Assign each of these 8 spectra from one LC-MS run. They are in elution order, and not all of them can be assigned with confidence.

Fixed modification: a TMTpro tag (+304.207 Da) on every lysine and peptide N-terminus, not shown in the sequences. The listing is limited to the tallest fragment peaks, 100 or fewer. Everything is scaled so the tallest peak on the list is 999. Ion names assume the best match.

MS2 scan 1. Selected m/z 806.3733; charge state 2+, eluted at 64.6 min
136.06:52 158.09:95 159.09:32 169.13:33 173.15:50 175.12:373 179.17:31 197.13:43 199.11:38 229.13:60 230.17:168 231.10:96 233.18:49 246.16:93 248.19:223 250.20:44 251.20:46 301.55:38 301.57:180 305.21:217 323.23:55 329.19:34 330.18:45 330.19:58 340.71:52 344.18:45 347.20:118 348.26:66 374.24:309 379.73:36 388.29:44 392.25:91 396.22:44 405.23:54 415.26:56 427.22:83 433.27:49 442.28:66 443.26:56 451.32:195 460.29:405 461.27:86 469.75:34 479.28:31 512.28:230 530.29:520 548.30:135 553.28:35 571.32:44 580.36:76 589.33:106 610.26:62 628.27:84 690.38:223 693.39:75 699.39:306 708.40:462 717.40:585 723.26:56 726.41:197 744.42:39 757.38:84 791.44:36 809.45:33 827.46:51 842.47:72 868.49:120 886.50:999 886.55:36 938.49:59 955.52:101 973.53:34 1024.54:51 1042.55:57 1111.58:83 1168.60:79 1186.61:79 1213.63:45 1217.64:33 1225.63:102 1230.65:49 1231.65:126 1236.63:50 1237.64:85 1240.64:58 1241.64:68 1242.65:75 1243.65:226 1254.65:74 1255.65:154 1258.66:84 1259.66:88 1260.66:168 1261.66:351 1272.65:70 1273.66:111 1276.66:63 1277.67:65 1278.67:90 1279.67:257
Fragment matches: 175.12 is y1, 246.16 is y2, 347.20 is y3, 460.29 is y4, 589.33 is y5, 690.38 is y6, 886.50 is y8, 392.25 is b1, 158.09 is y1-17, 229.13 is y2-17, 329.19 is y3-18, 330.18 is y3-17, 442.28 is y4-18, 443.26 is y4-17, 571.32 is y5-18, 868.49 is y8-18, 955.52 is y9-98, 461.27 is b2-98, 628.27 is b3-98, 757.38 is prec-98^2+, 344.18 is internal TEL, 427.22 is internal PVTE, 305.21 is whole tag
Potential peptides:
1. SS(+79.97)S(+79.97)PVTELTAR (55%)
2. S(+79.97)SS(+79.97)PVTELTAR (40%)
The doubt is over which residue is modified.
Protein match: Serine/arginine repetitive matrix protein 2 (Srrm2, Q8BTI8)
Neutral mass: 1610.732 Da

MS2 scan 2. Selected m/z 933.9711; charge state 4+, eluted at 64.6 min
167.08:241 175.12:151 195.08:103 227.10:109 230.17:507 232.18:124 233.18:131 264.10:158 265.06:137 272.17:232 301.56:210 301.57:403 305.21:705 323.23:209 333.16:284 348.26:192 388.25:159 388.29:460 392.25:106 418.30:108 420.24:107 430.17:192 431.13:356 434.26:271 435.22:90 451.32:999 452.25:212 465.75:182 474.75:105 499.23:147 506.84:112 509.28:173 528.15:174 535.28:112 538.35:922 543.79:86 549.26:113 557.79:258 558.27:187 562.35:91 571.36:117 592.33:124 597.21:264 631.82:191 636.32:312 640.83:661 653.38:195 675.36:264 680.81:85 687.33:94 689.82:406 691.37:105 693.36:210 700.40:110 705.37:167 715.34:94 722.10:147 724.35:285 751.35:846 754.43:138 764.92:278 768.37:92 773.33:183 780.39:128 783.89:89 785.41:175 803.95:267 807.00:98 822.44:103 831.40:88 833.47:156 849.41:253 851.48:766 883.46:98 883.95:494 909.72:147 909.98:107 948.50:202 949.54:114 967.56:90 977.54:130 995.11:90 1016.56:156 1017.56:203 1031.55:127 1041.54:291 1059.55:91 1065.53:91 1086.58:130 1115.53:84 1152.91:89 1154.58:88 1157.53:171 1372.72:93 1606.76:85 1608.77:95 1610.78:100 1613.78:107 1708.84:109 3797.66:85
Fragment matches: 451.32 is y1, 506.84 is y3^2+, 571.36 is y4^2+, 700.40 is y6^2+, 764.92 is y7^2+, 822.44 is y8^2+, 434.26 is b1, 636.32 is b3, 751.35 is b4, 592.33 is b5^2+, 705.37 is b7^2+, 883.95 is b10^2+, 562.35 is y4-18^2+, 305.21 is whole tag
Potential peptides:
1. ESDDKPEIEDVGS(+79.97)DEEEEEKK (98%)
Elemental formula: C130[13C]28H255N28[15N]8O63P
Backbone bonds with an ion: 12 of 20
Protein match: Heat shock protein HSP 90-alpha (Hsp90aa1, P07901)
Neutral mass: 3731.855 Da

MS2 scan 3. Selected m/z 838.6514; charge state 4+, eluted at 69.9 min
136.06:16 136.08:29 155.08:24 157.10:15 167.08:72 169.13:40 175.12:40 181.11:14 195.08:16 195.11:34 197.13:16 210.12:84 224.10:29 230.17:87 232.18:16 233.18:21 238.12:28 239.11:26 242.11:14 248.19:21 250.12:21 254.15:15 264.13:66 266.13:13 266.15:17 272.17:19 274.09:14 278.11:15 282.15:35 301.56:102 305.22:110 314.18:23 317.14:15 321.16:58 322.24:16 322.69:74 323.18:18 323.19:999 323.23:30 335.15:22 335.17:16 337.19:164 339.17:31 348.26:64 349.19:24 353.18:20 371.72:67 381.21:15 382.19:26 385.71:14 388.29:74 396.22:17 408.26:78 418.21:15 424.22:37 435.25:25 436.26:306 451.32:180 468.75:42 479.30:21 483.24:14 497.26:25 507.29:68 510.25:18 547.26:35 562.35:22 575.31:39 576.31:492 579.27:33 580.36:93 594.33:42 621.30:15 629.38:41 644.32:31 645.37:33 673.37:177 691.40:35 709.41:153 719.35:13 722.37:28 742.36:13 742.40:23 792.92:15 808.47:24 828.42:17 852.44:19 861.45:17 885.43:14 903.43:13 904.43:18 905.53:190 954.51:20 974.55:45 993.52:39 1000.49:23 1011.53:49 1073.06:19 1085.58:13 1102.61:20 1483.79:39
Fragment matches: 451.32 is y1, 580.36 is y2, 709.41 is y3, 808.47 is y4, 905.53 is y5, 436.26 is b1, 507.29 is b2, 562.35 is y2-18, 691.40 is y3-18, 396.22 is y4-17^2+, 974.55 is y6-98, 1102.61 is y7-98, 1483.79 is y10-98, 742.40 is y10-98^2+, 792.92 is y11-98^2+, 861.45 is y12-98^2+, 1073.06 is y17-98^2+, 576.31 is b3-98, 673.37 is b4-98, 954.51 is b7-98, 1011.53 is b8-98, 408.26 is a1, 479.30 is a2, 224.10 is internal PSG-18, 242.11 is internal PSG, 264.13 is internal PPS-18, 282.15 is internal PPS, 339.17 is internal PPSG, 353.18 is internal PPSA, 382.19 is internal PFH, 424.22 is internal PPSAA, 483.24 is internal HTPF, 510.25 is internal PFHQ, 305.22 is whole tag
Potential peptides:
1. MAS(+79.97)PPPSGPPSAAHTPFHQS(+79.97)PVEEK (95%)
Elemental formula: C130[13C]14H223N33[15N]4O48P2S
Backbone bonds with an ion: 7 of 24
Protein match: Microtubule-associated protein 1A (Map1a, Q9QYR6)
Neutral mass: 3350.576 Da

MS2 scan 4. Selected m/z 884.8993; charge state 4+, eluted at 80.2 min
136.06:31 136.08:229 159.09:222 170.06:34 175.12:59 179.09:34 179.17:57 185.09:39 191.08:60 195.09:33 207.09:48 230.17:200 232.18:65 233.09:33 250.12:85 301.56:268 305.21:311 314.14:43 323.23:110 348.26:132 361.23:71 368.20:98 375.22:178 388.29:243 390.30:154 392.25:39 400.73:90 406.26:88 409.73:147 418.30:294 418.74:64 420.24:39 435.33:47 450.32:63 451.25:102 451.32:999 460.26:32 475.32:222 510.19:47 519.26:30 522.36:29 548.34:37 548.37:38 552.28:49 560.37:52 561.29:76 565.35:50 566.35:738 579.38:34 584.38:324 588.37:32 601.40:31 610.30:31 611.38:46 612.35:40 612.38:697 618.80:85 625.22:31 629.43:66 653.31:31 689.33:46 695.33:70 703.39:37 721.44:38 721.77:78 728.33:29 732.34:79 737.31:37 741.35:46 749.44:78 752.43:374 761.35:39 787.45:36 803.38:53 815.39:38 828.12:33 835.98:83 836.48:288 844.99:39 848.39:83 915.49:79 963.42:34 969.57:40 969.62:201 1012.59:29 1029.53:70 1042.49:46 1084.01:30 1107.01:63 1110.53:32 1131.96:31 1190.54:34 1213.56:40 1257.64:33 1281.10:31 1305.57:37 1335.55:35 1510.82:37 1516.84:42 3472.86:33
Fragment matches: 451.32 is y1, 566.35 is y2, 752.43 is y3, 915.49 is y4, 1029.53 is y5, 1257.64 is y7, 653.31 is y12^3+, 418.30 is b1, 475.32 is b2, 612.38 is b3, 749.44 is b4, 375.22 is b4^2+, 418.74 is b5^2+, 548.34 is y2-18, 368.20 is y3-17^2+, 1110.53 is y16-98^2+, 409.73 is b5-18^2+, 460.26 is b6-98^2+, 561.29 is b8-98^2+, 618.80 is b9-98^2+, 741.35 is b12-98^2+, 1131.96 is b17-17^2+, 390.30 is a1, 584.38 is a3, 721.44 is a4, 195.09 is internal GH, 136.08 is imm Y, 159.09 is imm W, 305.21 is whole tag
Potential peptides:
1. IGHHST(+79.97)SDDSSAYRS(+79.97)VDEVNYWDK (55%)
2. IGHHS(+79.97)TSDDSSAYRS(+79.97)VDEVNYWDK (15%)
3. IGHHSTS(+79.97)DDSSAYRS(+79.97)VDEVNYWDK (10%)
The doubt is over which residue is modified.
Neutral mass: 3535.568 Da

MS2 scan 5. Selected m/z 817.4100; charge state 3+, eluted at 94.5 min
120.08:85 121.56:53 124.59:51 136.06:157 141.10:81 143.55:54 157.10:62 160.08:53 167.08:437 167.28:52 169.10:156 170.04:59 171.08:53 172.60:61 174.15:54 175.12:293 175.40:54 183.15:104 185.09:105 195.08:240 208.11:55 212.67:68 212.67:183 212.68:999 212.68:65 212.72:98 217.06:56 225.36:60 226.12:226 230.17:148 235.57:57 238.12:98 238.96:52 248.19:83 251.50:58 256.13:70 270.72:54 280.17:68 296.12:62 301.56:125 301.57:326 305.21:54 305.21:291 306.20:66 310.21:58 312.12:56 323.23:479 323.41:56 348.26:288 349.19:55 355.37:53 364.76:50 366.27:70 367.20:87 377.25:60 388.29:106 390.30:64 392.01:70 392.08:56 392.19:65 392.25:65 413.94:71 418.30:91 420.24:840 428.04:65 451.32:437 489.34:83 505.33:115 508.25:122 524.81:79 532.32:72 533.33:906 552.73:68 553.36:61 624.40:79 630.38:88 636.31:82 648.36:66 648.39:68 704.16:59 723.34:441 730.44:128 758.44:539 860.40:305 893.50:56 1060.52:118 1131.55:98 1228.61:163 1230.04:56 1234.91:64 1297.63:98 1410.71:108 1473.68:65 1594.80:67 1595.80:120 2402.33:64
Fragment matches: 175.12 is y1, 226.12 is y3^2+, 508.25 is y4, 636.31 is y5, 723.34 is y6, 860.40 is y7, 1060.52 is y9, 1131.55 is y10, 1228.61 is y11, 420.24 is b1, 533.33 is b2, 630.38 is b3, 758.44 is b4, 1297.63 is y12-98, 1410.71 is y13-98, 1594.80 is y15-98, 392.25 is a1, 505.33 is a2, 730.44 is a4, 238.12 is internal PAS-18, 256.13 is internal PAS, 120.08 is imm F, 305.21 is whole tag, 1595.80 is y15-98 13C
Potential peptides:
1. DLPQPSLS(+79.97)PASLHSQGFER (90%)
2. DLPQPS(+79.97)LSPASLHSQGFER (5%)
The doubt is over which residue is modified.
Elemental formula: C98[13C]7H166N27[15N]2O36P
Backbone bonds with an ion: 13 of 18
Protein match: Oxysterol-binding protein-related protein 8 (Osbpl8, B9EJ86)
Neutral mass: 2449.208 Da

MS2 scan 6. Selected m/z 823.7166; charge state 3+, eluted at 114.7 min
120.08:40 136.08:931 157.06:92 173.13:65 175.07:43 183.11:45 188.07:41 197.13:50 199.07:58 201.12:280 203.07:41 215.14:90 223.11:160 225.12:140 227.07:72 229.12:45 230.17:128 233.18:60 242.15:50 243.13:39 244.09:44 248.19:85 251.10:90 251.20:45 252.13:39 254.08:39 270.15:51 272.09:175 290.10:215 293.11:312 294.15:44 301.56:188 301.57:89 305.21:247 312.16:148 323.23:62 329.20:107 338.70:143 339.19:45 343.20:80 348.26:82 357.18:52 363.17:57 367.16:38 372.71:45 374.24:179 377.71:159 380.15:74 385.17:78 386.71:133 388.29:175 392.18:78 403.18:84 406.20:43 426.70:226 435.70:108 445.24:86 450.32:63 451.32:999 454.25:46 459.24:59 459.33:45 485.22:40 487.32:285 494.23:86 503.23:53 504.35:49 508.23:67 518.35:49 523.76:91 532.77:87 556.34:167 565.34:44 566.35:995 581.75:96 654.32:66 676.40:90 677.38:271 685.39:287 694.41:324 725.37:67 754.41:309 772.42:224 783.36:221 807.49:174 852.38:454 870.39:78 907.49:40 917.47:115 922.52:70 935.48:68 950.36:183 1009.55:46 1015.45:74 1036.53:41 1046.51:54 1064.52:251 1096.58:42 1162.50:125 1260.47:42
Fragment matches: 451.32 is y1, 566.35 is y2, 694.41 is y3, 807.49 is y4, 922.52 is y5, 1009.55 is y6, 1096.58 is y7, 1260.47 is b7, 676.40 is y3-18, 677.38 is y3-17, 338.70 is y3-18^2+, 339.19 is y3-17^2+, 487.32 is b2-98, 654.32 is b3-98, 783.36 is b4-98, 870.39 is b5-98, 950.36 is b5-18, 1162.50 is b7-98, 272.09 is internal SSD-18, 290.10 is internal SSD, 357.18 is internal DLQ, 380.15 is internal ESY, 403.18 is internal LSSD, 406.20 is internal YEL, 136.08 is imm Y, 305.21 is whole tag
Potential peptides:
1. S(+79.97)LS(+79.97)ESYELSSDLQDK (99%)
Elemental formula: C87[13C]14H165N19[15N]4O43P2
Backbone bonds with an ion: 8 of 14
Protein match: IQ motif and SEC7 domain-containing protein 1 (Iqsec1, Q8R0S2)
Neutral mass: 2468.128 Da

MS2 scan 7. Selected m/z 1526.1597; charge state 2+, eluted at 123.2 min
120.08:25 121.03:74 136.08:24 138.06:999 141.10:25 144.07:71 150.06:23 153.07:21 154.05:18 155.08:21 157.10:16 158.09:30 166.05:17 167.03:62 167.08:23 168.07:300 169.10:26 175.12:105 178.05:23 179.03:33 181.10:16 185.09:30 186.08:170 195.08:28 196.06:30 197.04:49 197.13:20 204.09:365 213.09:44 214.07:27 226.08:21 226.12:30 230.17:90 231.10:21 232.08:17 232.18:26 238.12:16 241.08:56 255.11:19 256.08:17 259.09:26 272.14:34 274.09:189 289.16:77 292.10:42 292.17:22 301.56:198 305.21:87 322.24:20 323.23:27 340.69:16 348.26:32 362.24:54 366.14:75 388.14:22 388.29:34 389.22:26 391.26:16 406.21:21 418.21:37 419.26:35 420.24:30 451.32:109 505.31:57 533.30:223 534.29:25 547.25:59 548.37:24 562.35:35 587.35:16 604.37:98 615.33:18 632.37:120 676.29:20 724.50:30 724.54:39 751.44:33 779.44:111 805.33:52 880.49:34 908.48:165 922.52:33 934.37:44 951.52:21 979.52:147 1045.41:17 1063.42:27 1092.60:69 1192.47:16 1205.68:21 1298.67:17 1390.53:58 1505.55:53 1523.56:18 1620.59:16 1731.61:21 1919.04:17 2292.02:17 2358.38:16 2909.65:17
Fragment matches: 175.12 is y1, 289.16 is y2, 418.21 is y3, 547.25 is y4, 676.29 is y5, 805.33 is y6, 934.37 is y7, 1063.42 is y8, 1192.47 is y9, 362.24 is b1, 419.26 is b2, 533.30 is b3, 632.37 is b4, 779.44 is b5, 908.48 is b6, 979.52 is b7, 1092.60 is b8, 1205.68 is b9, 158.09 is y1-17, 272.14 is y2-17, 1045.41 is y8-18, 1390.53 is y11-98, 1505.55 is y12-98, 1620.59 is y13-98, 391.26 is a2, 505.31 is a3, 604.37 is a4, 751.44 is a5, 880.49 is a6, 951.52 is a7, 388.14 is internal EEE, 120.08 is imm F, 305.21 is whole tag
Potential peptides:
1. GGNVFEALIQDDS(+79.97)EEEEEEEENR (99%)
Elemental formula: C116[13C]7H189N30[15N]2O56P
Backbone bonds with an ion: 18 of 22
Protein match: ATP-binding cassette sub-family F member 1 (Abcf1, Q6P542)
Neutral mass: 3050.305 Da

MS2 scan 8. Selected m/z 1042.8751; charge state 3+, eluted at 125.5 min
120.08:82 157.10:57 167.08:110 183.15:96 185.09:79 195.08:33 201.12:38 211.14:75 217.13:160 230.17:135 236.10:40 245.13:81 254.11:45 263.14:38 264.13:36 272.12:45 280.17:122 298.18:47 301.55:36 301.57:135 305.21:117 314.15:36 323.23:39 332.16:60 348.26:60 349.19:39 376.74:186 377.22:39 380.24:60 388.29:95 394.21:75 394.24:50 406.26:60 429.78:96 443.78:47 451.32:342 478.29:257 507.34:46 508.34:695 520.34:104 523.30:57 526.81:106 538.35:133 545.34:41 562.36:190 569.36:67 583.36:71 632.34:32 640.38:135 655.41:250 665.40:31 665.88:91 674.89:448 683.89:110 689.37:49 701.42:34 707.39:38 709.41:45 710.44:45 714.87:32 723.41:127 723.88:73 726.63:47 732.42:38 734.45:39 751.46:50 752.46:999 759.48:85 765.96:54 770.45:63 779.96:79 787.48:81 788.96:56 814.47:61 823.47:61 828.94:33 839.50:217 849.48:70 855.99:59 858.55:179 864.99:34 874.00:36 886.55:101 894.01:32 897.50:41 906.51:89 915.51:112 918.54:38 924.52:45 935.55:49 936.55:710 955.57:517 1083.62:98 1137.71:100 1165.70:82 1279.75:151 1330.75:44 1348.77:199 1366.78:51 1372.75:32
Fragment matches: 451.32 is y1, 508.34 is y2, 655.41 is y3, 752.46 is y4, 376.74 is y4^2+, 839.50 is y5, 936.55 is y6, 1083.62 is y7, 406.26 is b1, 562.36 is b2, 787.48 is b5, 394.24 is b5^2+, 886.55 is b6, 443.78 is b6^2+, 632.34 is b9^2+, 689.37 is b10^2+, 734.45 is y4-18, 918.54 is y6-18, 545.34 is b2-17, 770.45 is b5-17, 955.57 is b7-98, 478.29 is b7-98^2+, 526.81 is b8-98^2+, 1165.70 is b9-98, 583.36 is b9-98^2+, 1279.75 is b10-98, 640.38 is b10-98^2+, 1366.78 is b11-98, 683.89 is b11-98^2+, 723.88 is b11-18^2+, 732.42 is b12-98^2+, 788.96 is b13-98^2+, 828.94 is b13-18^2+, 759.48 is a5, 858.55 is a6, 157.10 is internal SP-28, 167.08 is internal SP-18, 183.15 is internal PL-28, 185.09 is internal SP, 211.14 is internal PL, 217.13 is internal FP-28, 245.13 is internal FP, 280.17 is internal SPL-18, 298.18 is internal SPL, 314.15 is internal FPS-18, 332.16 is internal FPS, 120.08 is imm F, 305.21 is whole tag
Potential peptides:
1. TRPGAVS(+79.97)PLNSPLS(+79.97)TTFPSPFGK (40%)
2. TRPGAVS(+79.97)PLNSPLSTT(+79.97)FPSPFGK (30%)
3. TRPGAVS(+79.97)PLNSPLST(+79.97)TFPSPFGK (20%)
4. TRPGAVS(+79.97)PLNS(+79.97)PLSTTFPSPFGK (10%)
The doubt is over which residue is modified.
Protein match: Triple functional domain protein (Trio, Q0KL02)
Neutral mass: 3125.603 Da

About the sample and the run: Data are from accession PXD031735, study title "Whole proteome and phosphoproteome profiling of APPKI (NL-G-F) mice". The origin of the sample is Mus musculus. The sample: material: brain. Digestion: trypsin. Spectra from Q Exactive HF, fragmentation method HCD.